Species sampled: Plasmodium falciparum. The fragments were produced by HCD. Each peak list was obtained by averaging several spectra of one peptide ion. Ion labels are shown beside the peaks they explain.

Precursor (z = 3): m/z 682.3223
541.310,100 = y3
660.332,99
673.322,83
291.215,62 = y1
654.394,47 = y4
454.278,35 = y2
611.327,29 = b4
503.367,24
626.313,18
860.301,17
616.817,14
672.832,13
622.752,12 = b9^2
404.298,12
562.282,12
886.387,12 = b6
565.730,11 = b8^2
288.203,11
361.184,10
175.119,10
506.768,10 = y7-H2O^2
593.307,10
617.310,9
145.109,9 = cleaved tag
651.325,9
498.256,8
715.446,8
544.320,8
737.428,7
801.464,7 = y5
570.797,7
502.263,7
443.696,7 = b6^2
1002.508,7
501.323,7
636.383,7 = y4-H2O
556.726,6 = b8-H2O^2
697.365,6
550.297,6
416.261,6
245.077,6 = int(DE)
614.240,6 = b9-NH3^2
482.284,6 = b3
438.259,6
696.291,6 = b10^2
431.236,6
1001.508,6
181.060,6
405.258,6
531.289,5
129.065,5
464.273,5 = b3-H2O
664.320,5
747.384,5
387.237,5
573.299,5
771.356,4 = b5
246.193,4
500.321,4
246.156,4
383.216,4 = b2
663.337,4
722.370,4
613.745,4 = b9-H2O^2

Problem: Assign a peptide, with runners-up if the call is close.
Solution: [iTRAQ4plex]-HTVEC[Carbamidomethyl]DEDNFLSYK[iTRAQ4plex]
Chance of being right: 99%

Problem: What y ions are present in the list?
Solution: y1, y2, y3, y4 and y5.